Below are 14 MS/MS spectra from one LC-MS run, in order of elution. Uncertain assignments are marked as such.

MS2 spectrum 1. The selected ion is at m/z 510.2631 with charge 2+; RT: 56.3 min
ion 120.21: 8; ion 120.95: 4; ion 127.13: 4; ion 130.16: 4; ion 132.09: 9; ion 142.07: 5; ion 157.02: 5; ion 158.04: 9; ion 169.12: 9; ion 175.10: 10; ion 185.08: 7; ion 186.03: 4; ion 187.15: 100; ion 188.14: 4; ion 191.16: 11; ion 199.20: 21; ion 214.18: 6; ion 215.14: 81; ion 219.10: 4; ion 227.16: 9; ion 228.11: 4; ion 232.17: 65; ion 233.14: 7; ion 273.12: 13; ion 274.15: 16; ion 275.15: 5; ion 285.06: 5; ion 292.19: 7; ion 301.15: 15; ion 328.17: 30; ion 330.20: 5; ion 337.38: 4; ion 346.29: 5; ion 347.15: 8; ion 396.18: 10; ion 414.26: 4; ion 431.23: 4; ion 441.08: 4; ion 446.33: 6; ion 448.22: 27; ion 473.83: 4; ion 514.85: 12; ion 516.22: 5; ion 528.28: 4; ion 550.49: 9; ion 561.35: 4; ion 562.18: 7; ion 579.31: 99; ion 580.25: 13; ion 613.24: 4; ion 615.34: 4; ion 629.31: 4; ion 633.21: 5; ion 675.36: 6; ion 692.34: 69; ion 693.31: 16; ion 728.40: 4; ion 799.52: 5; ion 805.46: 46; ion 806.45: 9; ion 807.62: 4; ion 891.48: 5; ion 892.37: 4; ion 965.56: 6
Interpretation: DVLLMTDGR [confident, 99%]
Fragment ions: 175.10 y1, 232.17 y2, 347.15 y3, 448.22 y4, 579.31 y5, 692.34 y6, 805.46 y7, 215.14 b2, 328.17 b3, 158.04 y1-NH3, 214.18 y2-H2O, 330.20 y3-NH3, 431.23 y4-NH3, 561.35 y5-H2O, 562.18 y5-NH3, 675.36 y6-NH3, 187.15 a2, 580.25 y5 isotope, 693.31 y6 isotope, 806.45 y7 isotope

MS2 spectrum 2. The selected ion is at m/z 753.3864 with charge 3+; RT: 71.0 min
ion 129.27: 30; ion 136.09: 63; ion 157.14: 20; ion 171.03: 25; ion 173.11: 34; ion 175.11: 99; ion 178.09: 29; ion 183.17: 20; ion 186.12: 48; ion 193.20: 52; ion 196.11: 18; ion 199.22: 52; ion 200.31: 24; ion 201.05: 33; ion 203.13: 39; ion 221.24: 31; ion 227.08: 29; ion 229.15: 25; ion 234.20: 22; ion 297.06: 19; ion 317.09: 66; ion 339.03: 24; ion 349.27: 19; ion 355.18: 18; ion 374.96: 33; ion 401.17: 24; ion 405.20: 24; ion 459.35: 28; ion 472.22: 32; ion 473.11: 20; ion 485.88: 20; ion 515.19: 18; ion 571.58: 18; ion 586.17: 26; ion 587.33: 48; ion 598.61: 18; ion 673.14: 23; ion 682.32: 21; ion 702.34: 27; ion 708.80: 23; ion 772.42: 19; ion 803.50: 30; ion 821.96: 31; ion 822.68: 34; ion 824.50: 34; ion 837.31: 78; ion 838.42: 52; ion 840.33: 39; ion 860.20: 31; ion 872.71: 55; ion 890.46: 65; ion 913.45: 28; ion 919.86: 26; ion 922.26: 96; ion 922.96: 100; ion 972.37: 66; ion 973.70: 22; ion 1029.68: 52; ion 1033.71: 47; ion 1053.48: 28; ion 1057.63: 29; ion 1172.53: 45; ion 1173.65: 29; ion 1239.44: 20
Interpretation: MANVSLRPAAEDLSTDDLIAR [confident, 99%]
Fragment ions: 175.11 y1, 472.22 y4, 587.33 y5, 702.34 y6, 803.50 y7, 890.46 y8, 821.96 y15++, 586.17 y16+++, 922.26 y17++, 203.13 b2, 317.09 b3, 772.42 b7, 157.14 y1-H2O, 229.15 y2-NH3, 913.45 y17-NH3++ or y17-H2O++

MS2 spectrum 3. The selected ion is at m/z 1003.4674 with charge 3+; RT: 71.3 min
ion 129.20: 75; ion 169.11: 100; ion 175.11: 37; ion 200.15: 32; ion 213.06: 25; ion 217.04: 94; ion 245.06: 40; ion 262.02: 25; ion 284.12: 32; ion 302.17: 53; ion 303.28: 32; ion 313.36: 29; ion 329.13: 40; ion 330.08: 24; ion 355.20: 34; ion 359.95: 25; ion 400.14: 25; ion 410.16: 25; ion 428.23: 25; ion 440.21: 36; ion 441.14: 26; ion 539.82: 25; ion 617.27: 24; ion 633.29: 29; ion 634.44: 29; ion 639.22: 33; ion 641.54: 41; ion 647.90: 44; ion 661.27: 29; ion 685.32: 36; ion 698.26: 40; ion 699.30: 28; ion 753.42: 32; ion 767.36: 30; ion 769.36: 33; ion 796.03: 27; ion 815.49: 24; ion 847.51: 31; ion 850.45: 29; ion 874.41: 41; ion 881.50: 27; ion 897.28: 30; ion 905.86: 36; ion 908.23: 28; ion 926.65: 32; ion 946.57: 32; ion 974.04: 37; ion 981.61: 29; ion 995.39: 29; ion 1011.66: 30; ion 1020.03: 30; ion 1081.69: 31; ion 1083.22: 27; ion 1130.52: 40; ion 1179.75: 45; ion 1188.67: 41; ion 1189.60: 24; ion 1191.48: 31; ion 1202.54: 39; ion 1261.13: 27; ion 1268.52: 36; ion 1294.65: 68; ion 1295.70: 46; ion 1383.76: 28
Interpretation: LMGASVTSDGYHIVAPDPNGEQAGYAMTR [probable, 90%]
Fragment ions: 175.11 y1, 641.54 y5, 698.26 y6, 769.36 y7, 897.28 y8, 1294.65 y12, 647.90 y12++, 850.45 y24+++, 245.06 b2, 302.17 b3, 284.12 b3-H2O, 355.20 b4-H2O, 217.04 a2, 1295.70 y12 isotope

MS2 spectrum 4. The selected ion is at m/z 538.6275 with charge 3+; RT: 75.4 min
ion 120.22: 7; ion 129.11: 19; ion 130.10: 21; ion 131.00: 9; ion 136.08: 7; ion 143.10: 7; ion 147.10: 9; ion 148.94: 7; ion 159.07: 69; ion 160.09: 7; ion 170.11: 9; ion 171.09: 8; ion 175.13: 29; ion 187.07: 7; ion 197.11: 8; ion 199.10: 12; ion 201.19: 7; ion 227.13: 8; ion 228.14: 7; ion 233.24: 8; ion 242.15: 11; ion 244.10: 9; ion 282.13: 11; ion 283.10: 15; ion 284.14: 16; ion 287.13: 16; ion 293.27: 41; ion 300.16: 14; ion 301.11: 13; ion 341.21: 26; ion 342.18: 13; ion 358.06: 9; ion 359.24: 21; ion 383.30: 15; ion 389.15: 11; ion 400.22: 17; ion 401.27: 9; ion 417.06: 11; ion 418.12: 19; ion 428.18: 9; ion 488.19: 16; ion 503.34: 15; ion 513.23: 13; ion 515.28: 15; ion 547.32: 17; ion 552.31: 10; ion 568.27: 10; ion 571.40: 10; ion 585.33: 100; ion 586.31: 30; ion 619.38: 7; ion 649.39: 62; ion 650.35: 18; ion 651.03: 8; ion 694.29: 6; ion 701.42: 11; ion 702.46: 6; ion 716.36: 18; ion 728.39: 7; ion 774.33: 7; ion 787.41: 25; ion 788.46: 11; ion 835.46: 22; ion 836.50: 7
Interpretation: SAQILASGVAMPEALR [confident, 99%]
Fragment ions: 175.13 y1, 359.24 y3, 488.19 y4, 585.33 y5, 293.27 y5++, 716.36 y6, 787.41 y7, 159.07 b2, 287.13 b3, 400.22 b4, 513.23 b5, 515.28 b11++, 341.21 y3-H2O, 568.27 y5-NH3, 619.38 b13-H2O++, 586.31 y5 isotope, 788.46 y7 isotope

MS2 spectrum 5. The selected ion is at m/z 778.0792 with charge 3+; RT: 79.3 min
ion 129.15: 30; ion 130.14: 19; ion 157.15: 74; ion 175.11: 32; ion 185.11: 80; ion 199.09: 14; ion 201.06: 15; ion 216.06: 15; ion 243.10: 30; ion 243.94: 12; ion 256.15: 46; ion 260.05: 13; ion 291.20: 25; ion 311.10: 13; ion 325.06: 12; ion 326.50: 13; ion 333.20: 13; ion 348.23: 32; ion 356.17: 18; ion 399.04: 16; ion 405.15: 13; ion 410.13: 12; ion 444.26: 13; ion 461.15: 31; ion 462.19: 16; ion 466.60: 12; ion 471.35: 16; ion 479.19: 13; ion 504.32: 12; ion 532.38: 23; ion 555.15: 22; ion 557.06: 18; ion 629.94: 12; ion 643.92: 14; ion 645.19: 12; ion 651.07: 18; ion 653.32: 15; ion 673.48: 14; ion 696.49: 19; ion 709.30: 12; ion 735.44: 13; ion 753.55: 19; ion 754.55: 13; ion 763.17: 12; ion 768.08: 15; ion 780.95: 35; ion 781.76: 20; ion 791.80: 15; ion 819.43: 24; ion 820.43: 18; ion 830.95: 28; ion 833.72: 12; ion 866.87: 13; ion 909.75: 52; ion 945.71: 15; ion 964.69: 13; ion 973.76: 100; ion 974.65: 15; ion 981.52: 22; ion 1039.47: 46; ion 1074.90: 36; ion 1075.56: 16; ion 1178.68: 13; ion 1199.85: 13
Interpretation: ALAMGASAVGIGRPYAWGAALGGSK [probable, 90%]
Fragment ions: 291.20 y3, 348.23 y4, 461.15 y5, 532.38 y6, 780.95 y16++, 830.95 y17++, 909.75 y19++, 973.76 y21++, 1039.47 y22++, 1074.90 y23++, 185.11 b2, 256.15 b3, 444.26 b5, 673.48 b8, 129.15 y1-H2O, 964.69 y21-H2O++, 981.52 b12-H2O, 157.15 a2

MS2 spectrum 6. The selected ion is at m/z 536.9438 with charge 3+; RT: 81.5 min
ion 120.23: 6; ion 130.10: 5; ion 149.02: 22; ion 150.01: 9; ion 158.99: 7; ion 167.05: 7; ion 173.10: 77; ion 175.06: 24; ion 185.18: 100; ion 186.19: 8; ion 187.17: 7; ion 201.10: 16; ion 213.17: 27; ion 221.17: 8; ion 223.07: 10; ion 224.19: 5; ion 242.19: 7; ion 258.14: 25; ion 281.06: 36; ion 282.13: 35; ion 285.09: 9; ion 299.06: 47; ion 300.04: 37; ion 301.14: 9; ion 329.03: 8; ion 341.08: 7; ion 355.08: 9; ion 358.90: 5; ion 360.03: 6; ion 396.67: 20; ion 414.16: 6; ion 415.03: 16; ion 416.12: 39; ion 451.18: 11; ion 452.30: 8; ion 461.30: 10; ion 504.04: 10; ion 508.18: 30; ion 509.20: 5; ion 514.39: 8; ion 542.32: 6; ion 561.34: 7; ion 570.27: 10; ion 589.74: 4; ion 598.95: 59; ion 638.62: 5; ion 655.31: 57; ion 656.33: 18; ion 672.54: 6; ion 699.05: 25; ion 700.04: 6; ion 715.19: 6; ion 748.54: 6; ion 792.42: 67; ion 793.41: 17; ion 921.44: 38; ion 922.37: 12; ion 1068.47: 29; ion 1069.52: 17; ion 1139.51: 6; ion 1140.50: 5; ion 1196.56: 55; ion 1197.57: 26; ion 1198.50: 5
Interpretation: IVSIGAFEHFGFER [confident, 99%]
Fragment ions: 175.06 y1, 451.18 y3, 508.18 y4, 655.31 y5, 792.42 y6, 396.67 y6++, 921.44 y7, 461.30 y7++, 1068.47 y8, 1139.51 y9, 570.27 y9++, 1196.56 y10, 598.95 y10++, 699.05 y12++, 748.54 y13++, 213.17 b2, 561.34 y9-H2O++, 589.74 y10-H2O++, 542.32 b10-H2O++, 185.18 a2, 509.20 y4 isotope, 656.33 y5 isotope, 793.41 y6 isotope, 922.37 y7 isotope, 1069.52 y8 isotope, 1140.50 y9 isotope, 1197.57 y10 isotope

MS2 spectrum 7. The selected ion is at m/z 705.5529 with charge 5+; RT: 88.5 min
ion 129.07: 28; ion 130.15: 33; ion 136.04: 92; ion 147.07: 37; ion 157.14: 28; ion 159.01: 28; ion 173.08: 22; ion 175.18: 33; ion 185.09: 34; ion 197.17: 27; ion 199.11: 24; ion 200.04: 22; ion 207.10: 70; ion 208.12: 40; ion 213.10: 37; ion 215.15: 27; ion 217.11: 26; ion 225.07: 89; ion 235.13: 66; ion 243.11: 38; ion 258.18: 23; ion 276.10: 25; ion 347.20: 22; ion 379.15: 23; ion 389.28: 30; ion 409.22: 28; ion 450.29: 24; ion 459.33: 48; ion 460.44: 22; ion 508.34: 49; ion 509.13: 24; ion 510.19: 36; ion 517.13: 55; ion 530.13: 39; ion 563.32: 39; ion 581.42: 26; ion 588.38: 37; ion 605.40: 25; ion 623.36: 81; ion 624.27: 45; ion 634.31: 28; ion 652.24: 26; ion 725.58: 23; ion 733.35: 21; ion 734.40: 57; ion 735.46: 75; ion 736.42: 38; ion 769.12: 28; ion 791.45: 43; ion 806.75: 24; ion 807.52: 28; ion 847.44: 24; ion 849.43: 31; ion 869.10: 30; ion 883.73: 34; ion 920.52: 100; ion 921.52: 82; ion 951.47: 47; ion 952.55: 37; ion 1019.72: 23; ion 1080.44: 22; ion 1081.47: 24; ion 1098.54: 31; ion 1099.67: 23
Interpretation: SHPDLDVNSHGLTLWDLDREFKVDGFAGVQR [probable, 90%]
Fragment ions: 175.18 y1, 459.33 y4, 530.13 y5, 734.40 y7, 849.43 y8, 869.10 y15++, 1019.72 y17++, 225.07 b2, 276.10 b5++, 157.14 y1-H2O, 207.10 b2-H2O, 197.17 a2, 409.22 a4, 159.01 imm. W

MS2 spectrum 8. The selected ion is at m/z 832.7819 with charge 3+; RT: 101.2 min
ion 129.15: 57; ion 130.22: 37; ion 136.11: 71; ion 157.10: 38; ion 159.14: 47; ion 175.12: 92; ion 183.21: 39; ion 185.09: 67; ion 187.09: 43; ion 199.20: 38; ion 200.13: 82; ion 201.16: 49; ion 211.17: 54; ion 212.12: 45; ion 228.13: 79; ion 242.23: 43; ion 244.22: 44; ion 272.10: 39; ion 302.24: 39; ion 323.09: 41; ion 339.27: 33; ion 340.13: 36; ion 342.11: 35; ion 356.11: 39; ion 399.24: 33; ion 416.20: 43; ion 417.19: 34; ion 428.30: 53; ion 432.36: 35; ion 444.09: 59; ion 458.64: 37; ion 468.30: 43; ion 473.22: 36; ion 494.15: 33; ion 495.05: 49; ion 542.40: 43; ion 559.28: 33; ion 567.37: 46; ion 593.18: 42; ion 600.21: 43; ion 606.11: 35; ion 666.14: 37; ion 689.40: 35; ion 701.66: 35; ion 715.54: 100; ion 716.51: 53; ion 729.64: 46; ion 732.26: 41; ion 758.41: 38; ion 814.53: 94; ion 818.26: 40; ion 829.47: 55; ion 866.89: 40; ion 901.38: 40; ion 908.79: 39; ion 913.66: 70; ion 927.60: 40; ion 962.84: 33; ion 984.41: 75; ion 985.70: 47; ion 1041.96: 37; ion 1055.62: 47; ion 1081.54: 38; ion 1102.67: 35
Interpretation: VSPLAVQM[Oxidation]IM[Oxidation]PNGAAAVVGLELGAR [confident, 99%]
Fragment ions: 175.12 y1, 416.20 y4, 715.54 y7, 814.53 y8, 913.66 y9, 1055.62 y11, 901.38 y18++, 187.09 b2, 468.30 b5, 567.37 b6, 1102.67 b10, 157.10 y1-H2O, 228.13 y2-H2O, 159.14 a2, 716.51 y7 isotope

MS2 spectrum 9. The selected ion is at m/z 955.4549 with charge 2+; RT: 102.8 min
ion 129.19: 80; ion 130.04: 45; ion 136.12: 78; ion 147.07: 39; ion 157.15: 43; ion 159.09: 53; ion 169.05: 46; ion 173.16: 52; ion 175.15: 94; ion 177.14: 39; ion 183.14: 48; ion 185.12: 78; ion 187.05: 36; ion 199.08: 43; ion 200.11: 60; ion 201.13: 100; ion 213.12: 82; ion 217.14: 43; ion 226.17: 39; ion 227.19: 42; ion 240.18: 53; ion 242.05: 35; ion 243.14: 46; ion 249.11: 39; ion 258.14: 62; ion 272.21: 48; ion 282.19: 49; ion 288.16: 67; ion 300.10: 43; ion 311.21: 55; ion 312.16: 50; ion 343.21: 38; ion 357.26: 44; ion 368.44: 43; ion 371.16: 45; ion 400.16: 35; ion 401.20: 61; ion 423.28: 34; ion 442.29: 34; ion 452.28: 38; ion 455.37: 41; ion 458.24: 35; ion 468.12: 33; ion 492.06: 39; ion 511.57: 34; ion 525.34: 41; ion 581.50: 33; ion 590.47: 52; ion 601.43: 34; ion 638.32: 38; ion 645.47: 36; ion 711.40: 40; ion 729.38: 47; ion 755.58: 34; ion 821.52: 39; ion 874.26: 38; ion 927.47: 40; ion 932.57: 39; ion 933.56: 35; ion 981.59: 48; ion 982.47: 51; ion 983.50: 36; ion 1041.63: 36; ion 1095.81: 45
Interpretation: LSEAYGAEAGTEIEQALSA [possible, 60%]
Fragment ions: 177.14 y2, 201.13 b2, 401.20 b4, 821.52 b8, 183.14 b2-H2O, 173.16 a2, 136.12 imm. Y

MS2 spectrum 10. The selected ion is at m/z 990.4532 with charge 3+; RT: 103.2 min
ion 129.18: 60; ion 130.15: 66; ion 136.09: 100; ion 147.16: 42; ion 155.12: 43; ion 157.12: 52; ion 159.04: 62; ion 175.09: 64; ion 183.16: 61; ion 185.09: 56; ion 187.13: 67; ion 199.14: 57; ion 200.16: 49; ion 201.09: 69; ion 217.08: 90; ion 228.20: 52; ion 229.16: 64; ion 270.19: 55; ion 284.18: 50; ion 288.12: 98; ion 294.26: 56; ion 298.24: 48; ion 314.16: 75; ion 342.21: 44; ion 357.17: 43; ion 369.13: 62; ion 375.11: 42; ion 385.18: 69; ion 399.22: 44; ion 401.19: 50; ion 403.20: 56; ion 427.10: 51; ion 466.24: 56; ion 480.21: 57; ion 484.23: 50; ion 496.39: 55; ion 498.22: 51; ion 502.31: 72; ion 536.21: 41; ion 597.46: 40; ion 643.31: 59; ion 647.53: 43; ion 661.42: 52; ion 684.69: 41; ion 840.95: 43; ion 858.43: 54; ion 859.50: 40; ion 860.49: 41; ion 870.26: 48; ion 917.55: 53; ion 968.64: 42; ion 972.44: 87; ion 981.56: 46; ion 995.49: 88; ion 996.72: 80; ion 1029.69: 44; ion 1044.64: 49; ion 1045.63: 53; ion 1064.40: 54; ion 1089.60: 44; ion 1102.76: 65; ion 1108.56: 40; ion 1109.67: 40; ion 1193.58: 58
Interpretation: LDSEASYFGPSFM[Oxidation]INWLHNTYGEFK [probable, 90%]
Fragment ions: 147.16 y1, 294.26 y2, 480.21 y4, 643.31 y5, 858.43 y7, 995.49 y8, 1108.56 y9, 1102.76 y18++, 229.16 b2, 129.18 y1-H2O, 201.09 a2, 288.12 a3, 498.22 b5-H2O or y8++, 136.09 imm. Y, 159.04 imm. W

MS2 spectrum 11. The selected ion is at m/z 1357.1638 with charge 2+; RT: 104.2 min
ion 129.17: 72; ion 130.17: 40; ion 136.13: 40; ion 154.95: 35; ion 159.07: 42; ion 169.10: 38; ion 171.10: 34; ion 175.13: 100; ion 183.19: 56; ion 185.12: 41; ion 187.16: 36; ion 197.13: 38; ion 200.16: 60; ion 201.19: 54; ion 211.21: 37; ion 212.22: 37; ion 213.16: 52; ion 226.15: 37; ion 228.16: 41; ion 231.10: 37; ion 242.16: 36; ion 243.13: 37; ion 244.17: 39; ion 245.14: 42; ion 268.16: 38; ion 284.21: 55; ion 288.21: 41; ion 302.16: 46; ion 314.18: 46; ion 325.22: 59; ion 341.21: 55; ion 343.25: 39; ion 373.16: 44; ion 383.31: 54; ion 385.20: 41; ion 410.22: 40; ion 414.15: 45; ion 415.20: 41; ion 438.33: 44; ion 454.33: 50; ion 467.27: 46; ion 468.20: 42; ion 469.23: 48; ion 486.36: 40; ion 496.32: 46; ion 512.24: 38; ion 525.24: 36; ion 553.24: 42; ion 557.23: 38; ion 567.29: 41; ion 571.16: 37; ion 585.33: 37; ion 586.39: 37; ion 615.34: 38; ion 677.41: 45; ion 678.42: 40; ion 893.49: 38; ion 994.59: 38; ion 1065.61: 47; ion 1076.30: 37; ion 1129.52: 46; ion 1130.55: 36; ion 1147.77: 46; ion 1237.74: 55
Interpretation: GLITEAGTDPDTGATTFATTDLFLER [probable, 90%]
Fragment ions: 175.13 y1, 677.41 y5, 893.49 y7, 994.59 y8, 1065.61 y9, 171.10 b2, 284.21 b3, 385.20 b4, 585.33 b6, 496.32 b5-H2O, 567.29 b6-H2O

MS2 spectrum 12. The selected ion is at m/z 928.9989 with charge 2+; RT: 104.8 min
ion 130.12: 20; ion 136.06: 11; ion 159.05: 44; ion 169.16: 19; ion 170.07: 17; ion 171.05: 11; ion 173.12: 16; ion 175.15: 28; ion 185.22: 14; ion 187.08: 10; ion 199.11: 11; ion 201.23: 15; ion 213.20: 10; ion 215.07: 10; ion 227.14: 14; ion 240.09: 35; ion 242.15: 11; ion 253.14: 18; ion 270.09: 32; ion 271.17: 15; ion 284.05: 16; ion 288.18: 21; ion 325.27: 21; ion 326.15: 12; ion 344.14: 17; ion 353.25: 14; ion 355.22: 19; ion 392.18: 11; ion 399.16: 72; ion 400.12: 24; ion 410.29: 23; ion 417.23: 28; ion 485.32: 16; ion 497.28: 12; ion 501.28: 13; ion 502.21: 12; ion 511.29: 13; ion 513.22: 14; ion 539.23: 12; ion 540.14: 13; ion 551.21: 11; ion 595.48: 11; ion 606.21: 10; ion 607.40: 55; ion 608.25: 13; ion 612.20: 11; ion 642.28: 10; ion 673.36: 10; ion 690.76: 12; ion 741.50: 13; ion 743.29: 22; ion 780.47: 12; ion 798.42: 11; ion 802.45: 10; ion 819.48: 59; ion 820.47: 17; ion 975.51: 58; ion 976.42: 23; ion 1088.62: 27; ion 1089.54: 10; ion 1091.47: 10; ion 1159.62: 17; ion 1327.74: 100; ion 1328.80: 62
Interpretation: WTELPAALGVPDALTFR [confident, 99%]
Fragment ions: 175.15 y1, 607.40 y5, 819.48 y7, 975.51 y9, 1088.62 y10, 1159.62 y11, 1327.74 y13, 288.18 b2, 417.23 b3, 802.45 y7-NH3, 270.09 b2-H2O, 399.16 b3-H2O, 741.50 a7, 400.12 b3-H2O isotope, 608.25 y5 isotope, 820.47 y7 isotope, 976.42 y9 isotope, 1089.54 y10 isotope, 1328.80 y13 isotope

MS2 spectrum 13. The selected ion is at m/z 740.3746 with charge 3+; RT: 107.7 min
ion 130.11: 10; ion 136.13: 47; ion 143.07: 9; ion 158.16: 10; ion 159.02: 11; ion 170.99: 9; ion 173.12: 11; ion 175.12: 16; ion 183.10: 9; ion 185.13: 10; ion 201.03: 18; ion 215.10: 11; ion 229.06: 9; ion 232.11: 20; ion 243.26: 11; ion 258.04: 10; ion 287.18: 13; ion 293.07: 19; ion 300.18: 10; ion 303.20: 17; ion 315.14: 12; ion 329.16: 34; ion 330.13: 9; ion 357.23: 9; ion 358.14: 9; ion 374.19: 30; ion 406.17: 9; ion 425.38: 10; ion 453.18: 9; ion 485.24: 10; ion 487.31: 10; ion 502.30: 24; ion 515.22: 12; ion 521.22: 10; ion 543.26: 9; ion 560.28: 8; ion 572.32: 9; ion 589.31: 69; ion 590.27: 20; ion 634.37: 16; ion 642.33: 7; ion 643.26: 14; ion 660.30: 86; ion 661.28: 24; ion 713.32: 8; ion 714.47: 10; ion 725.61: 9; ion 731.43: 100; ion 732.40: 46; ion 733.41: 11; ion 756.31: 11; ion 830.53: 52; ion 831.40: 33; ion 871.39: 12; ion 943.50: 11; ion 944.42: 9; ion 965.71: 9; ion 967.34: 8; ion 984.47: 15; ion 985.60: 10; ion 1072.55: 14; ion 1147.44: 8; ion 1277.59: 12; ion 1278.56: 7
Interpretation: AEQWQLDLYELVAASQAAGR [confident, 99%]
Fragment ions: 175.12 y1, 232.11 y2, 303.20 y3, 374.19 y4, 502.30 y5, 589.31 y6, 660.30 y7, 731.43 y8, 830.53 y9, 943.50 y10, 1072.55 y11, 201.03 b2, 329.16 b3, 515.22 b4, 643.26 b5, 756.31 b6, 871.39 b7, 984.47 b8, 1147.44 b9, 215.10 y2-NH3, 357.23 y4-NH3, 485.24 y5-NH3, 572.32 y6-NH3, 642.33 y7-H2O, 713.32 y8-H2O, 183.10 b2-H2O, 967.34 b8-NH3, 173.12 a2, 136.13 imm. Y, 159.02 imm. W, 590.27 y6 isotope, 661.28 y7 isotope, 831.40 y9 isotope, 985.60 b8 isotope

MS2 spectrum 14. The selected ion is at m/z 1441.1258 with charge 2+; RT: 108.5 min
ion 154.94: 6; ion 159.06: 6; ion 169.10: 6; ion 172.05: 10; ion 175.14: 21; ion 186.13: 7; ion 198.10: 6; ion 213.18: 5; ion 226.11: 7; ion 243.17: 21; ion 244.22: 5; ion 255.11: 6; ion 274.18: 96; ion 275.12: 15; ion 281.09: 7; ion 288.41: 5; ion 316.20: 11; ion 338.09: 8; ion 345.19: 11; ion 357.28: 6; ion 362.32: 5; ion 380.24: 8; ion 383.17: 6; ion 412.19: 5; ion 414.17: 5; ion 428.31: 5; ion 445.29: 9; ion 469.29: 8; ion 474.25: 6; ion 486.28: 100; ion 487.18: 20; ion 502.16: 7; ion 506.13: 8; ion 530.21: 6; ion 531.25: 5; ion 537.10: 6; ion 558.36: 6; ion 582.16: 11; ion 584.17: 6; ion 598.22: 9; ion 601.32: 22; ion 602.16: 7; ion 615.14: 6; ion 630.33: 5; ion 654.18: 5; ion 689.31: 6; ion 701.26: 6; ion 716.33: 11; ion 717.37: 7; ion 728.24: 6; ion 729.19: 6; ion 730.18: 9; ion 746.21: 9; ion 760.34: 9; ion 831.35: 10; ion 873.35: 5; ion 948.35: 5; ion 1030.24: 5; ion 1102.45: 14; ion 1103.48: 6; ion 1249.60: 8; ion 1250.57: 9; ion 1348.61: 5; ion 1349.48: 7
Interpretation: GNAMGPAFWEEMPDVFGTLDDDPDVR [probable, 90%]
Fragment ions: 175.14 y1, 274.18 y2, 486.28 y4, 601.32 y5, 716.33 y6, 831.35 y7, 1102.45 y10, 1249.60 y11, 1348.61 y12, 172.05 b2, 243.17 b3, 746.21 b8, 469.29 y4-NH3, 154.94 b2-NH3, 226.11 b3-NH3, 357.28 b4-NH3, 414.17 b5-NH3, 582.16 b7-NH3, 728.24 b8-H2O, 729.19 b8-NH3, 159.06 imm. W, 487.18 y4 isotope, 602.16 y5 isotope, 717.37 y6 isotope, 1103.48 y10 isotope

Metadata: Sampled organism(s): Mycolicibacterium smegmatis. Experimental condition: material: whole cells; medium: Middlebrook 7H9; time: mid-exponential phase (OD600 0.8); genotype: nagA deletion mutant. Digestion protease: trypsin. The mass spectrometer was Orbitrap Fusion. Fragments were measured at unit resolution, so match them within 0.5 m/z.